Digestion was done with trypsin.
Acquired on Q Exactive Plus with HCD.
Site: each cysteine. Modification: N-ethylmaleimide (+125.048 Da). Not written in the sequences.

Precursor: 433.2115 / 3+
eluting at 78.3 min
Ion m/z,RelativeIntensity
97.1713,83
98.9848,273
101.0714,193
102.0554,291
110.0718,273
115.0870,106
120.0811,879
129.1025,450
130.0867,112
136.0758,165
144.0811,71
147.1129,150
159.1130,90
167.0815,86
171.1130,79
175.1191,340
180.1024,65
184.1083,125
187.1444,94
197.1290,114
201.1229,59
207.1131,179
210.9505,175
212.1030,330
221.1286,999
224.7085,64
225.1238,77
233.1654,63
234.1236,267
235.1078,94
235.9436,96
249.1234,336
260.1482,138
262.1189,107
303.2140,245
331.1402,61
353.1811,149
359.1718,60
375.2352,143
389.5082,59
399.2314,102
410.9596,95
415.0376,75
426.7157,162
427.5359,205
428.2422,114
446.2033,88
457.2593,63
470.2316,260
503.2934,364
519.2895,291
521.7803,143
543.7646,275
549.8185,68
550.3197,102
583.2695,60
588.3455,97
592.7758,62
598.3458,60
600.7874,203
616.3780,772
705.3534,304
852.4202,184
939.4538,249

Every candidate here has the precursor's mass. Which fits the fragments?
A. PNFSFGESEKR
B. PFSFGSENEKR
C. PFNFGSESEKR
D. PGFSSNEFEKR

Result: A, PNFSFGESEKR. Compare the matched b and y ions: 15 for A, 3 for B, 8 for C and 3 for D.

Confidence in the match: 0.99
Peak labels: {"imm(E)": 102.0554, "imm(F)": 120.0811, "y1+": 175.1191, "a2+": 184.1083, "b2+": 212.1030, "y4++": 260.1482, "y2+": 303.2140, "y6++": 353.1811, "b3+": 359.1718, "y7++": 426.7157, "prec-NH3+++": 427.5359, "b4+": 446.2033, "y8++": 470.2316, "y4+": 519.2895, "y9++": 543.7646, "y10++": 600.7874, "y6+": 705.3534, "y7+": 852.4202, "y8+": 939.4538}